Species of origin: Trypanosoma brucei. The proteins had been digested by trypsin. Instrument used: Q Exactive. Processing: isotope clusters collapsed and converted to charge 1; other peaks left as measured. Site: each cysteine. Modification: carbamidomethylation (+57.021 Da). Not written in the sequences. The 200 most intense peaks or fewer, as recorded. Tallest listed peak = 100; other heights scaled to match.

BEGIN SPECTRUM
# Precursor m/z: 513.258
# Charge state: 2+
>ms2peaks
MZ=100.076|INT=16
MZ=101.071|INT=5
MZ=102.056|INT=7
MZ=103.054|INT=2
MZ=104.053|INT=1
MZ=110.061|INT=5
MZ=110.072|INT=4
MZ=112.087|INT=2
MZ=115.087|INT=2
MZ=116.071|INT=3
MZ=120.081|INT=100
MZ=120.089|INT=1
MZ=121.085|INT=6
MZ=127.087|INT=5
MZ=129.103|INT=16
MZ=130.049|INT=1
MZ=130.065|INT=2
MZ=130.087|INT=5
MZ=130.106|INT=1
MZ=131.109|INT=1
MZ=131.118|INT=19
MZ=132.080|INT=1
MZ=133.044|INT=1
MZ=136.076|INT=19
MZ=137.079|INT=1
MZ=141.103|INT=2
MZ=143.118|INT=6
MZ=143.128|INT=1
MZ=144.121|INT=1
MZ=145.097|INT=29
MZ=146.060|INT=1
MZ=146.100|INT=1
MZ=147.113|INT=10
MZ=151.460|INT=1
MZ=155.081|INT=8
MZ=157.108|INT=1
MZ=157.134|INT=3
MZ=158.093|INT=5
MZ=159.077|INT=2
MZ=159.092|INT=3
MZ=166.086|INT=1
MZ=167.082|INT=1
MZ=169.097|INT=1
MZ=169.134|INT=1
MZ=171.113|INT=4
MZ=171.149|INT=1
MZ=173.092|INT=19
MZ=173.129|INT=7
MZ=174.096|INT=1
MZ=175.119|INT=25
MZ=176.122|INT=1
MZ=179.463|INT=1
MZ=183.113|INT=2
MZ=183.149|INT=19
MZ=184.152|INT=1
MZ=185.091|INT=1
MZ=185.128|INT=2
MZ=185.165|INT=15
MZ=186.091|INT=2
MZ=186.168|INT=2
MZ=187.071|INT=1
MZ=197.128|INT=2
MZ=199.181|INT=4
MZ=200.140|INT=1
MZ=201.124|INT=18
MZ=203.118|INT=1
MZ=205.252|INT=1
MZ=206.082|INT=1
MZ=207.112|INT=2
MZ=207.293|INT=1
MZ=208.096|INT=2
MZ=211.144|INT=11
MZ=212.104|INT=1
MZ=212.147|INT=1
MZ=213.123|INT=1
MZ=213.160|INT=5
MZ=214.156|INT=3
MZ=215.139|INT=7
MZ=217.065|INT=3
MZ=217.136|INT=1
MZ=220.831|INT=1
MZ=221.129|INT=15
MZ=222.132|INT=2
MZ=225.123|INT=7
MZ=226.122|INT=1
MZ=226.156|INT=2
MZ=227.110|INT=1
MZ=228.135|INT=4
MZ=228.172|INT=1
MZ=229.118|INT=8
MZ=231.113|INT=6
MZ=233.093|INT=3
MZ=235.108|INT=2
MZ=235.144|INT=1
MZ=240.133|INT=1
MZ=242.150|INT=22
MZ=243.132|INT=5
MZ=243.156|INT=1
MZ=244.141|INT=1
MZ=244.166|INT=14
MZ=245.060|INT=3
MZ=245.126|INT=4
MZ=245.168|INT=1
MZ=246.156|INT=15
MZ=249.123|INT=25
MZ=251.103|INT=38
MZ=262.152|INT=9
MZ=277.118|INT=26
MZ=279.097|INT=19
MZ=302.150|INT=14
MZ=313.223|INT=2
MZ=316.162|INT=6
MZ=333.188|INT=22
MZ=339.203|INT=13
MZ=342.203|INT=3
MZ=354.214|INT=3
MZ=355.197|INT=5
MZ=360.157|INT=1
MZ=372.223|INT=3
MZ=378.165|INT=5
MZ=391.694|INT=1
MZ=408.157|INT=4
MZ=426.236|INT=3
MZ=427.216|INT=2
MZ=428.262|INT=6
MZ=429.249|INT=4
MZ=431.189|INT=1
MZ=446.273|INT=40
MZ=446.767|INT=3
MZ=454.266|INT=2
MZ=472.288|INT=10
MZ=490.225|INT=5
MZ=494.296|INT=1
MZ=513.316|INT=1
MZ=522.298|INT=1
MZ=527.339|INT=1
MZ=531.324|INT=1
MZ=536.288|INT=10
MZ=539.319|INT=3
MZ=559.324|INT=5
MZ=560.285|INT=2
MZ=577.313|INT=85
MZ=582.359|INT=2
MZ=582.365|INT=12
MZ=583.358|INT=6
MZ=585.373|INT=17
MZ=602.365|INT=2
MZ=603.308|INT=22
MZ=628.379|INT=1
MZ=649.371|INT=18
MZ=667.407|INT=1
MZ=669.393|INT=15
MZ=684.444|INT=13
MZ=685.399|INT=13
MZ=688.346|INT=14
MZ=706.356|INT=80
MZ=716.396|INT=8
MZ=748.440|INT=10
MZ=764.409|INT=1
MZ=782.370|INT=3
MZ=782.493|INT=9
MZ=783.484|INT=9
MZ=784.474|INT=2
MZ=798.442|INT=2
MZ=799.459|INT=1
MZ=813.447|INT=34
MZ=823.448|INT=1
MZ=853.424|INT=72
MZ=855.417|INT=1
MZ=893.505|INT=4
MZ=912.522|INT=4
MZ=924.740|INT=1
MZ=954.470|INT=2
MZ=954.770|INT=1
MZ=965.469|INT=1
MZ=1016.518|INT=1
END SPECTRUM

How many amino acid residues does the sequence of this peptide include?
A total of 9 residues.

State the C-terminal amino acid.
Arginine, written R.

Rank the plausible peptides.
* ATFEMLASR (confidence 99%)

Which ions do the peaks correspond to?
Imm-E (102.056); Imm-M (104.053); Imm-R-NH3 (112.087); Imm-F (120.081); Imm-F isotope (121.085); a2 (145.097); a2 isotope (146.100); b2-H2O (155.081); y1-H2O (157.108); int. LA-CO (157.134); y1-NH3 (158.093); int. AS (159.077); b2 (173.092); b2 isotope (174.096); y1 (175.119); y1 isotope (176.122); int. LA (185.128); int. TF-CO (221.129); int. TF-CO isotope (222.132); int. TF-H2O (231.113); y2-H2O (244.141); y2-NH3 (245.126); int. TF (249.123); y2 (262.152); int. FE (277.118); b3-H2O (302.150); y3-NH3 (316.162); y3 (333.188); int. TFE-H2O (360.157); int. TFE (378.165); int. FEM (408.157); y7++ (427.216); y4-H2O (428.262); y4-NH3 (429.249); b4-H2O (431.189); y4 (446.273); y5-NH3 (560.285); y5 (577.313); y6-H2O (688.346); y6 (706.356); y7 (853.424); y8 (954.470)

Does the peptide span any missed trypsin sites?
None present.

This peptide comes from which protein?
Mu-adaptin 1, putative (Tb07.13M20.120, Q57YC8), residues 226 to 234.

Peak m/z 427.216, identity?
You are looking at y7++ at m/z 427.216, which corresponds to the last 7 residues (FEMLASR), charge 2+.